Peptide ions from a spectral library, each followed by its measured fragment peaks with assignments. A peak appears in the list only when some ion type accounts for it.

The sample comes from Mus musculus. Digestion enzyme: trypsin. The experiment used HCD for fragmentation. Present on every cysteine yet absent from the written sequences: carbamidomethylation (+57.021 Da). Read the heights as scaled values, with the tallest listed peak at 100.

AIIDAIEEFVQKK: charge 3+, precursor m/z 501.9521
```text
[120.081,23] <immonium F>
[129.102,13] <y1-18>
[130.086,12] <y1-17>
[147.112,14] <y1>
[157.133,100] <a2>
[185.128,24] <b2>
[275.207,7] <y2>
[300.154,31] <internal-IDA>
[386.240,4] <y3-17>
[403.264,8] <y3>
[429.194,4] <internal-DAIE>
[445.243,5] <y7-18(2+)>
[510.785,6] <y8(2+)>
[546.304,11] <y9(2+)>
[603.824,20] <y10(2+)>
[649.397,9] <y5>
[660.361,11] <y11(2+)>
[778.444,12] <y6>
[889.463,8] <y7-18>
[907.486,33] <y7>
[1020.560,11] <y8>
[1091.592,7] <y9>
[1206.615,8] <y10>
```
Probability: 0.99